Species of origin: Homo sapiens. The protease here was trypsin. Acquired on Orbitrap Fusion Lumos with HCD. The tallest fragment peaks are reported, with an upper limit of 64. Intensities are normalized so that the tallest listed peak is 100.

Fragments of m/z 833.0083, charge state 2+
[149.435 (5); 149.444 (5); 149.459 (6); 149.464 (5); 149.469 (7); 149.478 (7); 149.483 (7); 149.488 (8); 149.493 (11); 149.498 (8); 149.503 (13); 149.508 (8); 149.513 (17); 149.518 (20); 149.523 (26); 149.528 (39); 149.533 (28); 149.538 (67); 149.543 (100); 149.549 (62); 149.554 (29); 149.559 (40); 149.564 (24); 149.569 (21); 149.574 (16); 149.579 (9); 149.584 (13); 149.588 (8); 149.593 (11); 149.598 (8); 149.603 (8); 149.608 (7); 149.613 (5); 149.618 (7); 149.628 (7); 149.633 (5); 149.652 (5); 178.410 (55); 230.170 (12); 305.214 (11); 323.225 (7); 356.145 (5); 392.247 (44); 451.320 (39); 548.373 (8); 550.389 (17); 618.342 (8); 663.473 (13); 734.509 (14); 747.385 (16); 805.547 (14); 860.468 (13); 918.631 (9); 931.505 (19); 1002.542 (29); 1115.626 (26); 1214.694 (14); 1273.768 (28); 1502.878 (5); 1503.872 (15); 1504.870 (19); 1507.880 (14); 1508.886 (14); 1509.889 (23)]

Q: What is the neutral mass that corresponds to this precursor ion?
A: That works out to 1664.002 Da: (m/z − 1.00728) × 2.

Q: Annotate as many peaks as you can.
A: {"y1": 451.320, "y2": 550.389, "y3": 663.473, "y4": 734.509, "y5": 805.547, "y6": 918.631, "y9": 1273.768, "b1": 392.247, "b3": 618.342, "b4": 747.385, "b5": 860.468, "b6": 931.505, "b7": 1002.542, "b8": 1115.626, "b9": 1214.694, "int(PEE)": 356.145, "intact tag": 305.214}

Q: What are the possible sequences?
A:
1. [+304.2071]-SPEELAALVK[+304.2071] - high, 99%